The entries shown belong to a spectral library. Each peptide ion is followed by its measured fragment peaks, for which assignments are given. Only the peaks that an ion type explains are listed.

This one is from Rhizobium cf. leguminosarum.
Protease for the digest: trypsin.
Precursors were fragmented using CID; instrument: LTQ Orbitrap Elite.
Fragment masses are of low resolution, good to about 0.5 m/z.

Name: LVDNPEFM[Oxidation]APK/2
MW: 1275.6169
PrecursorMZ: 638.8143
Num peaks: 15
212.99 25 b2
315.08 21 y3
328.04 14 b3
418.09 22 y7++
442.16 24 b4
462.11 12 y4
532.60 24 y9++
630.23 38 p-H2O++
835.36 90 y7
836.37 46 y7 isotope
949.40 28 y8
950.36 16 y8 isotope
1016.36 12 b9-NH3
1064.46 100 y9
1065.40 61 y9 isotope
Conf.: 0.99

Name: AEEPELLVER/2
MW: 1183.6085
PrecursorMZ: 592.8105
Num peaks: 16
200.90 17 b2
303.96 16 y2
330.00 23 b3
403.05 18 y3
428.11 15 y7++
492.69 26 y8++
516.26 12 y4
583.77 24 p-H2O++
629.28 5 y5
669.25 5 b6
758.42 5 y6
782.29 10 b7
855.44 100 y7
856.44 40 y7 isotope
984.50 20 y8
985.47 11 y8 isotope
Conf.: 0.99

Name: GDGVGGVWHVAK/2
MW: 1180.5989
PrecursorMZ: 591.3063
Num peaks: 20
300.98 12 a4
317.00 9 y3
427.10 12 y8++
454.16 16 y4
476.72 10 y9++
505.15 79 y10++
524.15 10 b7-H2O
582.23 69 p-H2O++
640.21 40 y5
641.20 10 y5 isotope
739.35 8 y6
796.35 19 y7
797.22 11 y7 isotope
853.37 100 y8
854.30 38 y8 isotope
865.28 10 b9
964.36 12 b10
965.39 9 b10 isotope
1035.36 14 b11
1036.40 9 b11 isotope
Conf.: 0.99

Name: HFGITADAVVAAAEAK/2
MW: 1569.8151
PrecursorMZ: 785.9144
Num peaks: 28
256.90 16 a2
284.85 47 b2
323.91 21 b3-H2O
427.04 21 a4
455.02 32 b4
560.15 18 y6
577.23 22 b12++
627.16 20 b6
659.20 19 y7
742.10 18 b7
776.79 58 p-H2O++
829.38 28 y9
912.21 13 b9
944.37 25 y10
945.26 12 y10 isotope
1011.37 20 b10
1015.37 36 y11
1016.39 20 y11 isotope
1082.39 14 b11
1116.52 80 y12
1117.53 33 y12 isotope
1153.51 11 b12
1224.54 12 b13
1229.56 12 y13
1286.61 100 y14
1287.56 63 y14 isotope
1353.53 22 b14
1433.70 15 y15
Conf.: 0.99

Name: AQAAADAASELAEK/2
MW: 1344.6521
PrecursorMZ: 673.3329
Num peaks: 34
199.80 14 b2
270.86 26 b3
324.94 12 b4-NH3
341.93 25 b4
347.00 27 y3
395.92 10 b5-NH3
412.99 21 b5
460.08 18 y4
511.02 9 b6-NH3
528.03 21 b6
573.53 14 y12++
589.10 14 y5
599.08 19 b7
637.55 11 y13++
664.03 25 p-H2O++
676.23 9 y6
747.19 58 y7
748.15 13 y7 isotope
757.02 9 b9
818.21 41 y8
819.20 14 y8 isotope
886.22 8 b10
933.29 61 y9
934.29 24 y9 isotope
999.36 21 b11
1000.20 8 b11 isotope
1004.29 75 y10
1005.30 23 y10 isotope
1070.38 10 b12
1075.31 45 y11
1076.32 25 y11 isotope
1146.39 100 y12
1147.32 38 y12 isotope
1199.46 11 b13
Conf.: 0.99